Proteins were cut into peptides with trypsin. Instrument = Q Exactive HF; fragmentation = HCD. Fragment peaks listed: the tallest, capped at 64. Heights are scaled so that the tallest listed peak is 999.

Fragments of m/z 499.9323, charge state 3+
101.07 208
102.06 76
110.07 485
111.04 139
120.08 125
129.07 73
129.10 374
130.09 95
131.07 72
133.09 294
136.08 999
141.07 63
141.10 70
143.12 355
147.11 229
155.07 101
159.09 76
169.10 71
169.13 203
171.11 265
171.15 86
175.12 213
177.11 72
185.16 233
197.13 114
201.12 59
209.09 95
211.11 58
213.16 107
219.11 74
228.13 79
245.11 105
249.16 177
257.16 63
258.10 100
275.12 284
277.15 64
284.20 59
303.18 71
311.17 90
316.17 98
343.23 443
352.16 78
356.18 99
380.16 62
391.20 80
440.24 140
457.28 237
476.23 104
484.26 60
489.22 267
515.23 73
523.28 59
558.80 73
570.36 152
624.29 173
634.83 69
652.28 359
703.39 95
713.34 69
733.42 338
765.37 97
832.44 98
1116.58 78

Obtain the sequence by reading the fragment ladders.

The precursor is at m/z 499.9323, its charge is 3+, and its neutral mass is 1496.775 Da.

From a start of water plus a proton (19.018), the y ions read from the C-terminal end:
y1 147.11: +128.09 = K
y3 343.23: +196.12 = a gap consistent with P + V
y4 457.28: +114.05 = N
y5 570.36: +113.08 = L/I
y6 733.42: +163.06 = Y
MH+ - last y ion: 764.36 = residues left unassigned

Reading from the N-terminal end, the b series starts at a proton (1.007):
b2 275.12: +274.11 = perhaps H + H
b4 489.22: +214.10 = a gap consistent with D + V
b5 652.28: +163.06 = Y
b6 765.37: +113.09 = L/I

These singly charged ions give only part of the sequence: {274.11}{214.10}YLYLN{196.12}K. Each L may be isoleucine.

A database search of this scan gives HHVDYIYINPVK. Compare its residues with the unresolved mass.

274.11 Da is HH, whose residues add up to 274.118.
214.10 Da is VD, whose residues add up to 214.095.
196.12 Da is PV, whose residues add up to 196.121.
Total: 1496.778 Da calculated, 1496.775 Da from the precursor.

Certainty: 99%
Fragment annotation: {"147.11": "y1", "343.23": "y3", "457.28": "y4", "570.36": "y5", "733.42": "y6", "275.12": "b2", "489.22": "b4", "245.11": "b4^2", "652.28": "b5", "765.37": "b6", "129.10": "y1-H2O", "130.09": "y1-NH3", "356.18": "b3-H2O", "624.29": "a5", "169.13": "internal PV-CO", "197.13": "internal PV", "228.13": "internal IN", "249.16": "internal YI-CO", "277.15": "internal YI", "311.17": "internal NPV", "352.16": "internal HVD", "391.20": "internal YIN", "515.23": "internal HVDY", "110.07": "imm. H", "136.08": "imm. Y"}